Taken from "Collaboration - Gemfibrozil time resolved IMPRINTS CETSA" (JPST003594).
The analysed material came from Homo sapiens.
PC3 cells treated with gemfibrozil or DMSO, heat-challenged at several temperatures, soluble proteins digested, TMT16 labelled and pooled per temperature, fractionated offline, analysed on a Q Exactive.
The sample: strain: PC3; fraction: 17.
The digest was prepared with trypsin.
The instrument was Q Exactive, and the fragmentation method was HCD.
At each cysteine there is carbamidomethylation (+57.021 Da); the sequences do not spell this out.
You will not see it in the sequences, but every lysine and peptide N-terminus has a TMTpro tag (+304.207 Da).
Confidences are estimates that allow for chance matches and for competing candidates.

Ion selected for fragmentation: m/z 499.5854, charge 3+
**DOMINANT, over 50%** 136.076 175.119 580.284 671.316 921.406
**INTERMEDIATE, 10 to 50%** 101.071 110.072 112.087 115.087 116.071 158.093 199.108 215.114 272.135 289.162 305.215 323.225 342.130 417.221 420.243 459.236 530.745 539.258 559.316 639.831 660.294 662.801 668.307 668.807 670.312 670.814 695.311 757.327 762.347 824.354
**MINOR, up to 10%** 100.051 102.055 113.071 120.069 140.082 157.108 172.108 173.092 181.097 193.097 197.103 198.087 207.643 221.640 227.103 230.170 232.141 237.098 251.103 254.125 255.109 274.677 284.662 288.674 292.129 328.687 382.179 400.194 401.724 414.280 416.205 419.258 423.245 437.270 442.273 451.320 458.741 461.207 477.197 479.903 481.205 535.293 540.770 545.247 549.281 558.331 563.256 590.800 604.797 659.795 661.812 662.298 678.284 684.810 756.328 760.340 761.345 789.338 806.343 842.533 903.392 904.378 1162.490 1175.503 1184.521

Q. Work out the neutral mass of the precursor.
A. 1495.734 Da = 3 × (m/z − 1.00728).

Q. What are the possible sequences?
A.
1. N[+0.9840]RPEDYQGGR (very high)

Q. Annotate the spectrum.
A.
* 175.12 = y1
* 232.14 = y2
* 289.16 = y3
* 417.22 = y4
* 580.28 = y5
* 695.31 = y6
* 824.35 = y7
* 921.41 = y8
* 461.21 = y8^2
* 539.26 = y9^2
* 420.24 = b1
* 288.67 = b2^2
* 401.72 = b4^2
* 459.24 = b5^2
* 540.77 = b6^2
* 604.80 = b7^2
* 157.11 = y1-H2O
* 158.09 = y1-NH3
* 215.11 = y2-NH3
* 272.14 = y3-NH3
* 400.19 = y4-NH3
* 563.26 = y5-NH3
* 678.28 = y6-NH3
* 806.34 = y7-H2O
* 903.39 = y8-H2O
* 904.38 = y8-NH3
* 530.75 = y9-NH3^2
* 558.33 = b2-H2O
* 559.32 = b2-NH3
* 328.69 = b3-NH3^2
* 199.11 = int. PE-CO
* 227.10 = int. PE
* 292.13 = int. YQ
* 342.13 = int. PED
* 101.07 = immonium Q
* 102.06 = immonium E
* 112.09 = immonium R-NH3
* 136.08 = immonium Y
* 305.22 = intact tag